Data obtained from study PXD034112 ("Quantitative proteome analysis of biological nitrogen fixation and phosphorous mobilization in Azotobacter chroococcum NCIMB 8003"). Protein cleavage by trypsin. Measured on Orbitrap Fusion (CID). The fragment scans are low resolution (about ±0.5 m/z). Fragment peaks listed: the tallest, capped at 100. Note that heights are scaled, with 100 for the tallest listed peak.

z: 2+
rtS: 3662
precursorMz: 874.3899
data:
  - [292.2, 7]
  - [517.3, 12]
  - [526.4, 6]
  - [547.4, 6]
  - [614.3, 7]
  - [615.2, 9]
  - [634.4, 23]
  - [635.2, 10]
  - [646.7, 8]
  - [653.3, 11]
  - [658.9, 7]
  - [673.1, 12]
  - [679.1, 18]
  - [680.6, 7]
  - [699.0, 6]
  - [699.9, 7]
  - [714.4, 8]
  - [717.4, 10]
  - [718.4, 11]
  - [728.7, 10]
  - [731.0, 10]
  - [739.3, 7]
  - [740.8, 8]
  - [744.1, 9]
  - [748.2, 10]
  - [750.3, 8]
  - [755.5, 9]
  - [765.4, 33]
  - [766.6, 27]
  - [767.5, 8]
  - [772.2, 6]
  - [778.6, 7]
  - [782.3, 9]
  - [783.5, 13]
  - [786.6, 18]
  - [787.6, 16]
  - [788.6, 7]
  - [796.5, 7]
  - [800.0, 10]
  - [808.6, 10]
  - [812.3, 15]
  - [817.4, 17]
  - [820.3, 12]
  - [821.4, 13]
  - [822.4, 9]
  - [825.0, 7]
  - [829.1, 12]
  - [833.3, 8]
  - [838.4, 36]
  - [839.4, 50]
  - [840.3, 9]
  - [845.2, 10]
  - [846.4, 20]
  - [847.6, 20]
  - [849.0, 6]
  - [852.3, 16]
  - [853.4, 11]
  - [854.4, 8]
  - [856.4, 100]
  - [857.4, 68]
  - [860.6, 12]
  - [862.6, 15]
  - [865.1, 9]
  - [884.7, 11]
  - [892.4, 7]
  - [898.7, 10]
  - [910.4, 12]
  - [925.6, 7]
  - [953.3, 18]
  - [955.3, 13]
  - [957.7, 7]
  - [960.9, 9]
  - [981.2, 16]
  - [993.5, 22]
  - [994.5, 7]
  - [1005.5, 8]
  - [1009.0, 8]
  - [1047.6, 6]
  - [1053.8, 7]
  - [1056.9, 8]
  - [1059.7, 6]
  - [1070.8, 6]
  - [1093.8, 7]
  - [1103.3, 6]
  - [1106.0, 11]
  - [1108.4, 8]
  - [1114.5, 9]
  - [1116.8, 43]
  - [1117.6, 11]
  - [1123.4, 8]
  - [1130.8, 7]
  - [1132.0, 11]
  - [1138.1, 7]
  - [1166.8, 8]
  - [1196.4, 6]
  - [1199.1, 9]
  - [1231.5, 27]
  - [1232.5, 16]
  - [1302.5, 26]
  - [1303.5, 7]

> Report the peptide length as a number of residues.
A total of 15 residues.

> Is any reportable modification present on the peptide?
No, none.

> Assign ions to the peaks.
{"y4": 547.4, "y5": 634.4, "y7": 838.4, "y8": 953.3, "y9": 1116.8, "y10": 1231.5, "y11": 1302.5, "y13++": 765.4, "b5": 517.3, "b8": 910.4, "b10": 1114.5, "y7-NH3": 821.4, "b6-H2O": 614.3, "b6-NH3": 615.2, "b8-H2O": 892.4, "y5 M+1": 635.2, "y7-NH3 M+1": 822.4, "y10 M+1": 1232.5, "y11 M+1": 1303.5}

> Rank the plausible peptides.
FANLADYDGFSNEER
Confidence: confident, 99%

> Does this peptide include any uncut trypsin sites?
Missed cleavages: none.

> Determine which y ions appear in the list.
y4, y5, y7, y8, y9, y10, y11 and y13.